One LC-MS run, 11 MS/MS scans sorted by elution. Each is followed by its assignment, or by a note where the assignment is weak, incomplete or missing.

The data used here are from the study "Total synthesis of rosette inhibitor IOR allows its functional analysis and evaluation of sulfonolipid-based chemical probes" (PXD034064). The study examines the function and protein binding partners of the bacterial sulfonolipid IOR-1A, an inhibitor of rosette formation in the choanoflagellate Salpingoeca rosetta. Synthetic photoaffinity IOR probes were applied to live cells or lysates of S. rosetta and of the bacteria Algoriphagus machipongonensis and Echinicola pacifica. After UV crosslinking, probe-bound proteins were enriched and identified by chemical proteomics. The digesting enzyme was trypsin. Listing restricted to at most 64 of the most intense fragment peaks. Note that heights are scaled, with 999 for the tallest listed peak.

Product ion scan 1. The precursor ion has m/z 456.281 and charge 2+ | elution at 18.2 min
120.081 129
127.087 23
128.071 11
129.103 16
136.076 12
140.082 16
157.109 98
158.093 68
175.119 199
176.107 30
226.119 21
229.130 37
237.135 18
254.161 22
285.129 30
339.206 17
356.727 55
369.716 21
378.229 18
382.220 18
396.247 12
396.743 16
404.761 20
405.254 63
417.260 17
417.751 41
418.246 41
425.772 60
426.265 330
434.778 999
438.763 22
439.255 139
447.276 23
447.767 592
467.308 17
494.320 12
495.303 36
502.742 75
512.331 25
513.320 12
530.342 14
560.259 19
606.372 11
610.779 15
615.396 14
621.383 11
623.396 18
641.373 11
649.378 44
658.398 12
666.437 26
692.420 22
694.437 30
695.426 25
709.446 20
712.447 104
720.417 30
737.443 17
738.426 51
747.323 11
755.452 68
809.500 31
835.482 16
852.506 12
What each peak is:
m/z 175.12: y1
m/z 417.26: y3
m/z 530.34: y4
m/z 658.40: y5
m/z 755.45: y6
m/z 378.23: y6(2+)
m/z 254.16: b2
m/z 382.22: b3
m/z 495.30: b4
m/z 737.44: b6
m/z 157.11: y1-H2O
m/z 158.09: y1-NH3
m/z 229.13: y2-NH3
m/z 512.33: y4-H2O
m/z 513.32: y4-NH3
m/z 641.37: y5-NH3
m/z 738.43: y6-NH3
m/z 369.72: y6-NH3(2+)
m/z 237.14: b2-NH3
m/z 649.38: b5-NH3
m/z 720.42: b6-NH3
m/z 467.31: a4
m/z 709.45: a6
m/z 447.28: prec-H2O(2+)
m/z 447.77: prec-NH3(2+)
Candidate: RPQLK(carb)AR [good, 85%]
Formula: C38H70N16O10 | Backbone bonds with an ion: 5 of 6 | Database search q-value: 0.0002 | Observed mass: 910.547 Da

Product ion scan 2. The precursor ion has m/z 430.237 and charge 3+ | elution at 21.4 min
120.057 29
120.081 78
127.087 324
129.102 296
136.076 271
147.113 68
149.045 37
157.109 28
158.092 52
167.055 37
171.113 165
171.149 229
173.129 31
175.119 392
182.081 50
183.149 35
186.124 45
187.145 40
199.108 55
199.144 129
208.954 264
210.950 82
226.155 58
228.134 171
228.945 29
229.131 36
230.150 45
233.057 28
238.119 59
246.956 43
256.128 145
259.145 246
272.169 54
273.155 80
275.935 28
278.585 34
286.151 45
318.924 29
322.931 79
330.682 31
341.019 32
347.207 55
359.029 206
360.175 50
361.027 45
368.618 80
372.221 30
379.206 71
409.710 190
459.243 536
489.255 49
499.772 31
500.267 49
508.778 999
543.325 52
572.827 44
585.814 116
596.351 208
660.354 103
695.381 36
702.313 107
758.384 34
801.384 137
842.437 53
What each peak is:
m/z 175.12: y1
m/z 259.15: y4(2+)
m/z 360.18: y6(2+)
m/z 409.71: y7(2+)
m/z 459.24: y8(2+)
m/z 508.78: y9(2+)
m/z 273.16: b2
m/z 372.22: b3
m/z 157.11: y1-H2O
m/z 158.09: y1-NH3
m/z 286.15: y2-H2O
m/z 702.31: y6-NH3
m/z 801.38: y7-NH3
m/z 499.77: y9-H2O(2+)
m/z 585.81: y10-NH3(2+)
m/z 256.13: b2-NH3
m/z 171.15: internal VV-CO
m/z 199.14: internal VV
Candidate: TK(carb)VVVSDRGER [fair, 75%]; alternatively (carb)-TKVVVSDRGER [speculative, 10%]
Organism: Salpingoeca rosetta | Observed mass: 1287.689 Da

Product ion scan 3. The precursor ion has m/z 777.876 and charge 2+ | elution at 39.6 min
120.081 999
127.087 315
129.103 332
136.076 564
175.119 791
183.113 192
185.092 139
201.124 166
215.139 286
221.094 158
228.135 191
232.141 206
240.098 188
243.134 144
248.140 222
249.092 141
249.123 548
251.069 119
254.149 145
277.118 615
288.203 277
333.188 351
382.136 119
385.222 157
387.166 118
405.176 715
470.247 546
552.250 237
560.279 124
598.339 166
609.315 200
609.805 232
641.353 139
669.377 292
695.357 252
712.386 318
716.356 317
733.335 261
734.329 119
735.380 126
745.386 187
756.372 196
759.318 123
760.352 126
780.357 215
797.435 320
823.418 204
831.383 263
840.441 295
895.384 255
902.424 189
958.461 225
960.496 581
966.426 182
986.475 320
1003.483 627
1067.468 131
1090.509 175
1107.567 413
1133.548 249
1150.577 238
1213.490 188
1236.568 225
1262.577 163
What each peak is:
m/z 175.12: y1
m/z 232.14: y2
m/z 333.19: y3
m/z 470.25: y4
m/z 641.35: y5
m/z 712.39: y6
m/z 840.44: y7
m/z 1150.58: y9
m/z 277.12: b2
m/z 405.18: b3
m/z 552.25: b4
m/z 695.36: y6-NH3
m/z 823.42: y7-NH3
m/z 986.48: y8-NH3
m/z 1133.55: y9-NH3
m/z 387.17: b3-H2O
m/z 249.12: a2
m/z 120.08: immonium F
m/z 136.08: immonium Y
Candidate: FEQFYQAK(carb)HTGR [good, 90%]
Formula: C70H99N21O20 | Backbone bonds with an ion: 10 of 11 | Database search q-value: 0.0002 | Organism: Salpingoeca rosetta | Observed mass: 1553.737 Da

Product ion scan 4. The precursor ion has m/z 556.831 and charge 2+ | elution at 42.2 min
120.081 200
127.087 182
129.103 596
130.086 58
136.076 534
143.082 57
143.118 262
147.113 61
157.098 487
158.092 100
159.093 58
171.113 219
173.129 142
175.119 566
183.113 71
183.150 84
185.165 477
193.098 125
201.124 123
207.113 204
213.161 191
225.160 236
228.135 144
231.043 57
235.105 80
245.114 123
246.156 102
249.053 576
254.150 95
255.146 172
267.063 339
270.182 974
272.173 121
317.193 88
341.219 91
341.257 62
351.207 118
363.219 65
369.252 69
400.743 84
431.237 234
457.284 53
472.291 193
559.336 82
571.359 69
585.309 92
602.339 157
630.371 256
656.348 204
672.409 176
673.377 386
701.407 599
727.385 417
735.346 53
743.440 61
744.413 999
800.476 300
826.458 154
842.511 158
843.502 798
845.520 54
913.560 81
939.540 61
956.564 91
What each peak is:
m/z 175.12: y1
m/z 246.16: y2
m/z 317.19: y3
m/z 431.24: y4
m/z 602.34: y5
m/z 673.38: y6
m/z 744.41: y7
m/z 956.56: y9
m/z 157.10: b2
m/z 270.18: b3
m/z 369.25: b4
m/z 158.09: y1-NH3
m/z 585.31: y5-NH3
m/z 656.35: y6-NH3
m/z 727.39: y7-NH3
m/z 826.46: y8-NH3
m/z 939.54: y9-NH3
m/z 129.10: a2
m/z 341.26: a4
m/z 143.08: internal AA
m/z 143.12: internal VA-CO
m/z 171.11: internal VA
m/z 185.17: internal VL-CO
m/z 213.16: internal VL
Candidate: GVLVAAK(carb)NAAR [good, 90%]
Formula: C47H85N17O14 | Backbone bonds with an ion: 9 of 10 | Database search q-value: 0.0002 | Organism: Salpingoeca rosetta | Observed mass: 1111.647 Da

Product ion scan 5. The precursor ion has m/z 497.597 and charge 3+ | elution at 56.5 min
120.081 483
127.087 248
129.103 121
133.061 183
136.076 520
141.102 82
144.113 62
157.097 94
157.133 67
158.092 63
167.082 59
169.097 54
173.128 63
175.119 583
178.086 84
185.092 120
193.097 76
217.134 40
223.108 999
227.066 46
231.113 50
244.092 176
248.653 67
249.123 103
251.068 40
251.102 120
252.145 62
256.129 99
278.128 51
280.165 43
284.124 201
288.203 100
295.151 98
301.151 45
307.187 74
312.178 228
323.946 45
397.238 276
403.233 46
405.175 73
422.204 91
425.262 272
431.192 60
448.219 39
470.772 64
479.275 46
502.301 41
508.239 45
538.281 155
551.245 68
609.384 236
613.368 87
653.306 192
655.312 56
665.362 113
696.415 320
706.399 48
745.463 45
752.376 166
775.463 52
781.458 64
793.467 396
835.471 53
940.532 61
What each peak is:
m/z 175.12: y1
m/z 312.18: y2
m/z 425.26: y3
m/z 248.65: y4(2+)
m/z 609.38: y5
m/z 696.42: y6
m/z 793.47: y7
m/z 397.24: y7(2+)
m/z 940.53: y8
m/z 470.77: y8(2+)
m/z 251.10: b2
m/z 422.20: b3
m/z 551.25: b4
m/z 158.09: y1-NH3
m/z 295.15: y2-NH3
m/z 479.28: y4-NH3
m/z 775.46: y7-H2O
m/z 405.18: b3-NH3
m/z 223.11: a2
m/z 157.10: internal PS-CO
m/z 167.08: internal PS-H2O
m/z 185.09: internal PS
m/z 301.15: internal K(carb)E
m/z 448.22: internal K(carb)EF
m/z 120.08: immonium F
m/z 136.08: immonium Y
Candidate: SYK(carb)EFPSIAIHR [good, 90%]
Formula: C68H103N19O19 | Backbone bonds with an ion: 10 of 11 | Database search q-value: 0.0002 | Organism: Salpingoeca rosetta | Observed mass: 1489.769 Da

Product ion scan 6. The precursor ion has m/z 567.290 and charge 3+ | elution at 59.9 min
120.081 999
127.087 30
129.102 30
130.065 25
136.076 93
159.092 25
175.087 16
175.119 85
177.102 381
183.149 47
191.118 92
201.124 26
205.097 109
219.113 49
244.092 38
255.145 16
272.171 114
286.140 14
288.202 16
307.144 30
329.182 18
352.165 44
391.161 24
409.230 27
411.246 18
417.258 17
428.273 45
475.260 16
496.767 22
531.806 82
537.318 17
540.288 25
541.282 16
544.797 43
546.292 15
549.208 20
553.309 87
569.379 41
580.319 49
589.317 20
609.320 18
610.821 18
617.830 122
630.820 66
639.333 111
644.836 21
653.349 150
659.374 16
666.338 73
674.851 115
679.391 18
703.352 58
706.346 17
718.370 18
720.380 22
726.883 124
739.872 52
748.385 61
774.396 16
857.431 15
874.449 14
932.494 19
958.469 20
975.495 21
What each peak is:
m/z 175.12: y1
m/z 272.17: y2
m/z 428.27: y3
m/z 720.38: y5
m/z 496.77: y7(2+)
m/z 553.31: y8(2+)
m/z 610.82: y9(2+)
m/z 639.33: y10(2+)
m/z 674.85: y11(2+)
m/z 748.39: y12(2+)
m/z 205.10: b2
m/z 352.17: b3
m/z 255.15: y2-NH3
m/z 411.25: y3-NH3
m/z 540.29: y4-NH3
m/z 703.35: y5-NH3
m/z 874.45: y6-NH3
m/z 975.50: y7-NH3
m/z 544.80: y8-NH3(2+)
m/z 630.82: y10-NH3(2+)
m/z 666.34: y11-NH3(2+)
m/z 739.87: y12-NH3(2+)
m/z 177.10: a2
m/z 191.12: internal FA-CO
m/z 219.11: internal FA
m/z 244.09: internal AGD
m/z 286.14: internal GDI
m/z 391.16: internal FAGD
m/z 120.08: immonium F
m/z 136.08: immonium Y
Candidate: GFFAGDITK(carb)YERPR [good, 90%]
Formula: C77H114N22O22 | Backbone bonds with an ion: 10 of 13 | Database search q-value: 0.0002 | Organism: Salpingoeca rosetta | Observed mass: 1698.848 Da

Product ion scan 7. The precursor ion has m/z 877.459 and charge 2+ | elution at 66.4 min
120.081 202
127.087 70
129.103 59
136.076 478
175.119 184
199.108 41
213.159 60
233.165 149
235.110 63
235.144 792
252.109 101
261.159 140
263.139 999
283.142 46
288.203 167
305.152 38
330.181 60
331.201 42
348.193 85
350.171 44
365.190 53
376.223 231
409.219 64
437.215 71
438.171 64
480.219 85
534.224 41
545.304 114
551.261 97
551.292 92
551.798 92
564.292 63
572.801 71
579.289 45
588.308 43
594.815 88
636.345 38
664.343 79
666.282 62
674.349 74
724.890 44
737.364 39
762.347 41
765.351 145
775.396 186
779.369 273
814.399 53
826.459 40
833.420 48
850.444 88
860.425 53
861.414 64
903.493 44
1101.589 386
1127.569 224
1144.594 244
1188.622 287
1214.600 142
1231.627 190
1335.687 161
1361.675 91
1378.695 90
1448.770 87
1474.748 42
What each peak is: none made
Candidate: no confident match
Observed mass: 1752.903 Da

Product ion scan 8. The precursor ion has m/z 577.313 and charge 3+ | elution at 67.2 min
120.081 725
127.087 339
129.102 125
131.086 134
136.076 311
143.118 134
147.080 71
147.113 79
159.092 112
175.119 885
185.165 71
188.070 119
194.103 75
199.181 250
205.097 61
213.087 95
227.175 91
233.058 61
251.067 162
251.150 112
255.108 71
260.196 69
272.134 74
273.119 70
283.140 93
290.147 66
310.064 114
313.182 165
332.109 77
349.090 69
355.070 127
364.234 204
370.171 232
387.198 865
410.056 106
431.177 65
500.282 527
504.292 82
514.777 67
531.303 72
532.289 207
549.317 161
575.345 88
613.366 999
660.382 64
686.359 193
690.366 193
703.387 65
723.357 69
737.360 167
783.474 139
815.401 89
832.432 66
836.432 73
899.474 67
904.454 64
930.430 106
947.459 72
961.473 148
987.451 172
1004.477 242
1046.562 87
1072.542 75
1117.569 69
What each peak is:
m/z 175.12: y1
m/z 290.15: y2
m/z 387.20: y3
m/z 194.10: y3(2+)
m/z 500.28: y4
m/z 613.37: y5
m/z 783.47: y7
m/z 272.13: b2
m/z 532.29: b4
m/z 703.39: b5
m/z 832.43: b6
m/z 947.46: b7
m/z 1004.48: b8
m/z 1117.57: b9
m/z 273.12: y2-NH3
m/z 370.17: y3-NH3
m/z 255.11: b2-NH3
m/z 686.36: b5-NH3
m/z 815.40: b6-NH3
m/z 930.43: b7-NH3
m/z 987.45: b8-NH3
m/z 504.29: a4
m/z 199.18: internal IL-CO
m/z 213.09: internal PD
m/z 227.18: internal IL
m/z 120.08: immonium F
Candidate: DRFLK(carb)EDGILLPDR [good, 90%]
Formula: C76H124N22O24 | Backbone bonds with an ion: 11 of 13 | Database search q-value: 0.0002 | Organism: Salpingoeca rosetta | Observed mass: 1728.917 Da

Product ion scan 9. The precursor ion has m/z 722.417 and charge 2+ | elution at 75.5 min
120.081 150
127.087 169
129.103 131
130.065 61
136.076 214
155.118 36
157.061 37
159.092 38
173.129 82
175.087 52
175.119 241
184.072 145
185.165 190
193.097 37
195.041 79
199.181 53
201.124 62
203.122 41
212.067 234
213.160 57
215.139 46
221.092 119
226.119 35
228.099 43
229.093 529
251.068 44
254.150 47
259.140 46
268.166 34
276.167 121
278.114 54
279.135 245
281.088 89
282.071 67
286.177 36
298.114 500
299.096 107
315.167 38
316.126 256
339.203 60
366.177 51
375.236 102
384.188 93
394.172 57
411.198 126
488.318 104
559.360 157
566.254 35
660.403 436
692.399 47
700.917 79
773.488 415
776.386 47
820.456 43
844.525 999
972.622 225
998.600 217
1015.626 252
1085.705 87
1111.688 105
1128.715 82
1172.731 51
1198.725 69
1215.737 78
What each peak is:
m/z 175.12: y1
m/z 276.17: y2
m/z 375.24: y3
m/z 488.32: y4
m/z 559.36: y5
m/z 660.40: y6
m/z 773.49: y7
m/z 844.53: y8
m/z 1015.63: y9
m/z 1128.72: y10
m/z 1215.74: y11
m/z 229.09: b2
m/z 316.13: b3
m/z 259.14: y2-NH3
m/z 998.60: y9-NH3
m/z 1111.69: y10-NH3
m/z 1198.73: y11-NH3
m/z 212.07: b2-NH3
m/z 298.11: b3-H2O
m/z 299.10: b3-NH3
m/z 411.20: b4-H2O
m/z 173.13: internal SL-CO
m/z 185.17: internal LV-CO
m/z 201.12: internal SL
m/z 213.16: internal LV
m/z 215.14: internal LT
m/z 268.17: internal ALT-H2O
m/z 286.18: internal ALT
m/z 315.17: internal NSL
Candidate: NNSLK(carb)ALTALVTR [good, 90%]
Formula: C61H110N20O20 | Backbone bonds with an ion: 11 of 12 | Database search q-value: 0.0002 | Organism: Salpingoeca rosetta | Observed mass: 1442.819 Da

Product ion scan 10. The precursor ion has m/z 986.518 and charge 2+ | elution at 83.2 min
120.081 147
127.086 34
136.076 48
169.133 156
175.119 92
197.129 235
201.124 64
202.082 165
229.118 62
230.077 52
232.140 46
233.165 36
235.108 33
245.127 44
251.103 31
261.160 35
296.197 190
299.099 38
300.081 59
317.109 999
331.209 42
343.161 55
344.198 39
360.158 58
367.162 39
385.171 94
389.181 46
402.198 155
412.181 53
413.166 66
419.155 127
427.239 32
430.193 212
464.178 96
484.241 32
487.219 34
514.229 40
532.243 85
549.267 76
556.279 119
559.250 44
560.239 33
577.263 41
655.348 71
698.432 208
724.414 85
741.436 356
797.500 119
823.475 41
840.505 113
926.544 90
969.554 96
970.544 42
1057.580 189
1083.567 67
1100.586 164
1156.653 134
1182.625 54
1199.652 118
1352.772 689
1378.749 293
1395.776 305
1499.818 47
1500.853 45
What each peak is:
m/z 175.12: y1
m/z 232.14: y2
m/z 331.21: y3
m/z 741.44: y7
m/z 840.51: y8
m/z 969.55: y9
m/z 1100.59: y10
m/z 1199.65: y11
m/z 1395.78: y13
m/z 202.08: b2
m/z 317.11: b3
m/z 430.19: b4
m/z 577.26: b5
m/z 724.41: y7-NH3
m/z 823.48: y8-NH3
m/z 1083.57: y10-NH3
m/z 1182.63: y11-NH3
m/z 1378.75: y13-NH3
m/z 299.10: b3-H2O
m/z 300.08: b3-NH3
m/z 412.18: b4-H2O
m/z 413.17: b4-NH3
m/z 559.25: b5-H2O
m/z 560.24: b5-NH3
m/z 402.20: a4
m/z 549.27: a5
m/z 169.13: internal PV-CO
m/z 197.13: internal PV
m/z 201.12: internal DL-CO
m/z 229.12: internal DL
m/z 230.08: internal ND
m/z 233.17: internal LF-CO
m/z 245.13: internal FP
m/z 261.16: internal LF
m/z 296.20: internal PVV
m/z 343.16: internal NDL
m/z 344.20: internal FPV
m/z 360.16: internal VME
m/z 427.24: internal PVVM
m/z 556.28: internal PVVME
m/z 655.35: internal PVVMEV
m/z 120.08: immonium F
Candidate: SNDLFPVVMEVPAAK(carb)VGR [good, 85%]
Formula: C87H142N24O26S | Backbone bonds with an ion: 12 of 17 | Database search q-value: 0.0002 | Organism: Salpingoeca rosetta | Observed mass: 1971.021 Da

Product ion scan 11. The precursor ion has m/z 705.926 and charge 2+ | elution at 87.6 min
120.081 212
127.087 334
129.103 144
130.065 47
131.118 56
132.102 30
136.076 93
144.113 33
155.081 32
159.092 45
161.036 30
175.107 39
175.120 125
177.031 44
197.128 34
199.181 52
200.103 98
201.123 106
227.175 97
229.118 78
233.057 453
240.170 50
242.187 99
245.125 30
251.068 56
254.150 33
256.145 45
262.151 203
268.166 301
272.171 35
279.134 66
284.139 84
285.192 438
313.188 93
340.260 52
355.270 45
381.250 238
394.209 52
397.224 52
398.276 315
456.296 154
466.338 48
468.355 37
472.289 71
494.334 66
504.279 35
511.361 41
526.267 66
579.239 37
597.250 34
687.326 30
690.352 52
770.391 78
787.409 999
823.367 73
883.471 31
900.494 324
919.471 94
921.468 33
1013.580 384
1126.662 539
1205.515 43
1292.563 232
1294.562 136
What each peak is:
m/z 175.12: y1
m/z 262.15: y2
m/z 504.28: y4
m/z 690.35: y5
m/z 787.41: y6
m/z 394.21: y6(2+)
m/z 900.49: y7
m/z 1013.58: y8
m/z 1126.66: y9
m/z 285.19: b2
m/z 398.28: b3
m/z 511.36: b4
m/z 245.13: y2-NH3
m/z 770.39: y6-NH3
m/z 883.47: y7-NH3
m/z 268.17: b2-NH3
m/z 381.25: b3-NH3
m/z 494.33: b4-NH3
m/z 199.18: internal LL-CO
m/z 227.18: internal LL
m/z 256.15: internal PW-CO
m/z 284.14: internal PW
m/z 340.26: internal LLL
m/z 397.22: internal LPW
m/z 526.27: internal PWLE
m/z 159.09: immonium W
Candidate: LK(carb)LLLPWLESR [good, 90%]
Formula: C67H111N17O16 | Backbone bonds with an ion: 8 of 10 | Organism: Salpingoeca rosetta | Observed mass: 1409.837 Da